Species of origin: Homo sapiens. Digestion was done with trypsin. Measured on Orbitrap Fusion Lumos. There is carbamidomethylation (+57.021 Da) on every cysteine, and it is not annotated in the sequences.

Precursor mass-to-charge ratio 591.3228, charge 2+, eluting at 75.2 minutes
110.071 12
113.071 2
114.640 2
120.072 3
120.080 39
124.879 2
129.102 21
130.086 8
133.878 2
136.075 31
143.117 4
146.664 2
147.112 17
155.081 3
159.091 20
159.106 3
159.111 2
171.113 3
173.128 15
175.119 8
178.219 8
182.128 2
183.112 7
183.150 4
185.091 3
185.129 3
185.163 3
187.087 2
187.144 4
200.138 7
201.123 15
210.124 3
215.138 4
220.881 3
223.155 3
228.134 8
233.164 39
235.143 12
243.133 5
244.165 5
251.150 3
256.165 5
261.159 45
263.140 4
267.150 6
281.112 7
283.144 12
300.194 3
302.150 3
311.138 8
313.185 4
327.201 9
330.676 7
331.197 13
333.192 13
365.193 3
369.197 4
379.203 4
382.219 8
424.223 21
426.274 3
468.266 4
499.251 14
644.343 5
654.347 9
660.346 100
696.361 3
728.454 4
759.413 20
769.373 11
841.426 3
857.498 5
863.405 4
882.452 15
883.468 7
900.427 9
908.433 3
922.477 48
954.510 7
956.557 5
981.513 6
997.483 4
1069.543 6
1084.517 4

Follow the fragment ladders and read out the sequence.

Precursor: m/z 591.3228; charge: 2+; neutral mass: 1180.631 Da.

Starting from water plus a proton (19.018), the y series reads from the C-terminus:
y1 175.119: +156.101 = R
y3 369.197: +194.078 = a gap that fits G + H (order open)
y4 468.266: +99.069 = V
y5 654.347: +186.081 = W
y6 769.373: +115.026 = D
y7 882.452: +113.079 = L/I
y8 981.513: +99.061 = V
Gap from the last y ion to MH+: 200.13 = a gap that fits L/I + S, or T + V (order open)

b fragments, read from the N-terminus, starting with one proton (1.007):
b2 201.123: +200.116 = a gap that fits L/I + S, or T + V (order open)
b3 300.194: +99.071 = V

So far the sequence reads [gap 200.116]VLDWV[gap 194.078]R, with masses in place of the unread parts. L = Leu or Ile.

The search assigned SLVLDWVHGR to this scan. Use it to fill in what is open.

200.116: SL, 200.116 by calculation
194.078: HG, 194.080 by calculation
Total: 1180.635 Da calculated, 1180.631 Da from the precursor.

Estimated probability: 0.99
Peak assignments: 175.119 = y1; 369.197 = y3; 468.266 = y4; 654.347 = y5; 769.373 = y6; 882.452 = y7; 981.513 = y8; 201.123 = b2; 300.194 = b3; 183.112 = b2-H2O; 696.361 = b6-H2O; 173.128 = a2; 110.071 = immonium H; 159.091 = immonium W